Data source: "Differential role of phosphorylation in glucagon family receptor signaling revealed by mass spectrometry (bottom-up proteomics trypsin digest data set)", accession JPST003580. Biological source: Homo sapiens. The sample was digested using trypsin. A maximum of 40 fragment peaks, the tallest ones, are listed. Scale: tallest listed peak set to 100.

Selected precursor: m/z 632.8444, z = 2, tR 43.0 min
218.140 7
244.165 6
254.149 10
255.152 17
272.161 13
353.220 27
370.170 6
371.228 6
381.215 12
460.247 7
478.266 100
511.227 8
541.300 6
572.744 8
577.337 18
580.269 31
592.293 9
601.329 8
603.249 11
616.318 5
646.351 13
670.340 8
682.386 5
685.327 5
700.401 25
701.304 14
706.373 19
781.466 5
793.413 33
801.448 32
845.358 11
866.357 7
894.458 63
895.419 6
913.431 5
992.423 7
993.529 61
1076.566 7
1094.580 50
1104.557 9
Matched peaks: 244.17 is a2 | 254.15 is b2-H2O | 272.16 is b2 | 353.22 is b3-H2O | 371.23 is b3 | 381.22 is y3 | 478.27 is y4 | 541.30 is b5-H2O | 577.34 is y5 | 670.34 is b6-H2O | 706.37 is y6 | 793.41 is y7 | 894.46 is y8 | 993.53 is y9 | 1076.57 is y10-H2O | 1094.58 is y10
Peptide: [+57.0215]-ITVTSEVPFSK
Posterior probability: 85%
Competing matches: anything else 15%
Molecular formula: C57H93N13O19
Monoisotopic mass: 1263.6711 Da
Mass error: +2.5 ppm
Share of listed intensity explained: 63%
Protein's organism: Homo sapiens